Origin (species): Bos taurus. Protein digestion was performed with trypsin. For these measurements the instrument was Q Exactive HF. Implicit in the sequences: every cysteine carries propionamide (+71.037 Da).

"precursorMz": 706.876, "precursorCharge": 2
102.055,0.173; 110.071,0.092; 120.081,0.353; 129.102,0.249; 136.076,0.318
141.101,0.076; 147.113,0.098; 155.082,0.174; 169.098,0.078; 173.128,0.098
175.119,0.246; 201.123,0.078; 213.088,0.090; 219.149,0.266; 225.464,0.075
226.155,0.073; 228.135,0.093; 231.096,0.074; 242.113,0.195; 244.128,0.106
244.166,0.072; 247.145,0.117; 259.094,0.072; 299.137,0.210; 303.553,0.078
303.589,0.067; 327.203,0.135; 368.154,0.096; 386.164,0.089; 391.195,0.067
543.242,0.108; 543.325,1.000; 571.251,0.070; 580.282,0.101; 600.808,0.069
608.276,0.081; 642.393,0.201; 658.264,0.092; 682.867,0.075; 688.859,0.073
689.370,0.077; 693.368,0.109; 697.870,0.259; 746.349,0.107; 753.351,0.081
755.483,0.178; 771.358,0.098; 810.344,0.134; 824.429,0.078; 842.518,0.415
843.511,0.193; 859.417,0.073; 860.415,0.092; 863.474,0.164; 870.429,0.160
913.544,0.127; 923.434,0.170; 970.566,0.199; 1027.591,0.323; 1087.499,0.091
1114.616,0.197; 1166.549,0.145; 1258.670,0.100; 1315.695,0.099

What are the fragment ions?
- int(PA-28), 141.101
- b2, 155.082
- int(PA), 169.098
- int(SL-28), 173.128
- y1, 175.119
- int(SL), 201.123
- b3, 242.113
- b4, 299.137
- b5-18, 368.154
- b5, 386.164
- y5, 543.325
- b8, 571.251
- y6, 642.393
- precursor-18^2+, 697.870
- b10-18, 753.351
- y7, 755.483
- b10, 771.358
- y8, 842.518
- b11, 870.429
- y9, 913.544
- y10, 970.566
- y11, 1027.591
- y12, 1114.616
- y14, 1258.670
- y15, 1315.695

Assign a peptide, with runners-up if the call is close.
PGSGSGGASLVPAVTR
Match probability: 0.99
Next best: none found

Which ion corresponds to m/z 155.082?
m/z 155.082 is identified as b2, representing the first 2 residues (PG), charge 1+.